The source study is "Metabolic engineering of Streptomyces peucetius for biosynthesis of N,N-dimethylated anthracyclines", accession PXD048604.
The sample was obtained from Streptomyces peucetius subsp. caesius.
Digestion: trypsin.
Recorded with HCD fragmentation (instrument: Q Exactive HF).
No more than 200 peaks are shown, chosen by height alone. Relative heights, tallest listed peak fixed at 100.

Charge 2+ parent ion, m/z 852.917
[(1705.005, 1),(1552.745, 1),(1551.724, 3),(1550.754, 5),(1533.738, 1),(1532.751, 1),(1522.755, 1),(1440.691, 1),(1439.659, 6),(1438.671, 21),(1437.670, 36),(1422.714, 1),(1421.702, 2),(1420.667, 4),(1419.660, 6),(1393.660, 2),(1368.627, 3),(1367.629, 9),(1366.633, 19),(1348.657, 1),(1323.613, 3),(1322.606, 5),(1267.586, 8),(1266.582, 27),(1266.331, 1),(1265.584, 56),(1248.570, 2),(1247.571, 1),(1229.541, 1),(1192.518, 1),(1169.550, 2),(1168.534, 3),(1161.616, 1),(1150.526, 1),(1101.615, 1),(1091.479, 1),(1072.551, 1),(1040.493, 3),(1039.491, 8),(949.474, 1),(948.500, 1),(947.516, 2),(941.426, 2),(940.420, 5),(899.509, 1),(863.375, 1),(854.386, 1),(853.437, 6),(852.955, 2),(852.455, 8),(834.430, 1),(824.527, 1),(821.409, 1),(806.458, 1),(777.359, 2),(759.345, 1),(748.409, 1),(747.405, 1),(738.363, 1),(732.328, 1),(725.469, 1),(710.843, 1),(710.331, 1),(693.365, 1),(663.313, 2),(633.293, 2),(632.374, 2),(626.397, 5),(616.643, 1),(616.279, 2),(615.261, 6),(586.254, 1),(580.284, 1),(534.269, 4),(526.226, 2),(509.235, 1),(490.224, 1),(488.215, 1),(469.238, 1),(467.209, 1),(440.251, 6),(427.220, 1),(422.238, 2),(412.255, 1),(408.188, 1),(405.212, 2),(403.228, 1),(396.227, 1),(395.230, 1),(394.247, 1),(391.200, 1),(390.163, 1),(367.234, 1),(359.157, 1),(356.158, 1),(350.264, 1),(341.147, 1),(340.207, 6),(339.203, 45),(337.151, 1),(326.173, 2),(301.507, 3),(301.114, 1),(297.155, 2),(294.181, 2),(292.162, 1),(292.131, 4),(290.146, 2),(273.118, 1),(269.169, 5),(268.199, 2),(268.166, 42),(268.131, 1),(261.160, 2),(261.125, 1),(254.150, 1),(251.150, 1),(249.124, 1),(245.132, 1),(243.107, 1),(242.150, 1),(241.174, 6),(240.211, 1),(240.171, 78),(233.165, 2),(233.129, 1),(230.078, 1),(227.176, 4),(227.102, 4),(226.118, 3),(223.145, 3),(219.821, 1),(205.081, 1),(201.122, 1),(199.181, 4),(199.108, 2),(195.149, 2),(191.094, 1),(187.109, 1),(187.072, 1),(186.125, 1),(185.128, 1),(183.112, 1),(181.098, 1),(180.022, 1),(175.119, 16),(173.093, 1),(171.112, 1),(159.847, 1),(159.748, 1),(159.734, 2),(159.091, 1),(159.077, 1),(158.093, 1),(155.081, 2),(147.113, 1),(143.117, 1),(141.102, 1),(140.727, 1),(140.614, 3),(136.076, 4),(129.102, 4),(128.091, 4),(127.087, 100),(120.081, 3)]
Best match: (cam)-PIATPEVYNEMLDR
Conf.: 80%
Not ruled out: other, probability 20%
Measured neutral mass: 1703.819 Da
Fragment ions: [(127.09, "a1"), (128.09, "a1 M+1"), (136.08, "immonium Y"), (155.08, "b1"), (158.09, "y1-NH3"), (171.11, "internal TP-CO"), (173.09, "internal AT"), (175.12, "y1"), (181.10, "internal TP-H2O"), (185.13, "internal IA"), (199.11, "internal TP"), (227.10, "internal PE"), (240.17, "a2"), (241.17, "a2 M+1"), (245.13, "internal ML"), (268.17, "b2"), (269.17, "b2 M+1"), (273.12, "y2-NH3"), (290.15, "y2"), (326.17, "internal PEV"), (339.20, "b3"), (340.21, "b3 M+1"), (403.23, "y3"), (412.26, "a4"), (422.24, "b4-H2O"), (427.22, "internal TPEV"), (440.25, "b4"), (488.22, "internal NEML"), (534.27, "y4"), (633.29, "y10++"), (663.31, "y5"), (710.33, "y12-H2O++"), (747.41, "b7-H2O"), (748.41, "b7-H2O M+1"), (759.35, "y6-H2O"), (777.36, "y6"), (940.42, "y7"), (941.43, "y7 M+1"), (1039.49, "y8"), (1040.49, "y8 M+1"), (1150.53, "y9-H2O"), (1168.53, "y9"), (1247.57, "y10-H2O"), (1265.58, "y10"), (1266.58, "y10 M+1"), (1267.59, "y10 M+2"), (1366.63, "y11"), (1367.63, "y11 M+1"), (1368.63, "y11 M+2"), (1419.66, "y12-H2O"), (1420.67, "y12-H2O M+1"), (1437.67, "y12"), (1438.67, "y12 M+1"), (1532.75, "y13-H2O"), (1533.74, "y13-NH3"), (1550.75, "y13")]